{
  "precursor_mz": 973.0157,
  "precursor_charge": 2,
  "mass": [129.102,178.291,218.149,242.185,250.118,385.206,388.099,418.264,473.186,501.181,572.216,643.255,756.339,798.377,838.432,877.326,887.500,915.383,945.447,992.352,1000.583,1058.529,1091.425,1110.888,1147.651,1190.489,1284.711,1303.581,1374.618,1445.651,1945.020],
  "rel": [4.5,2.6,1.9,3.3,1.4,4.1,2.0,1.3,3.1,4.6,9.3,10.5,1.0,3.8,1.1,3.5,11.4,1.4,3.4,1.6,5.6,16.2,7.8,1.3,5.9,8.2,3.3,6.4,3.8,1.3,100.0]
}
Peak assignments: 218.149 = y2 +AK | 418.264 = y4 +TV | 887.500 = y8 | 1000.583 = y9 +L | 1147.651 = y10 +F | 1284.711 = y11 +H | 838.432 = y14^2 +DFE | 385.206 = b3 +(+57.02)-VLD | 798.377 = b6 +FEH | 945.447 = b7 +F | 1058.529 = b8 +L | 129.102 = a1 | 242.185 = a2 | 1945.020 = p
Candidate sequences: {"(+57.02)-VLDFEHFLPMLQTVAK": "70%", "something else": "30%"}
Neutral mass: 1944.017 Da

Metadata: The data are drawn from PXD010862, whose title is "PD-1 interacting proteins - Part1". Sample source (organism): Mus musculus. Conditions of this sample: material: CD4+ effector T cells; extract: Strep-Tactin affinity purification of PD-1 complexes. Digestion: trypsin. Measurements were performed with Orbitrap Fusion Lumos as the instrument. Peaks come from MaxQuant's processed lists, in which most multiply charged fragments are given as 1+.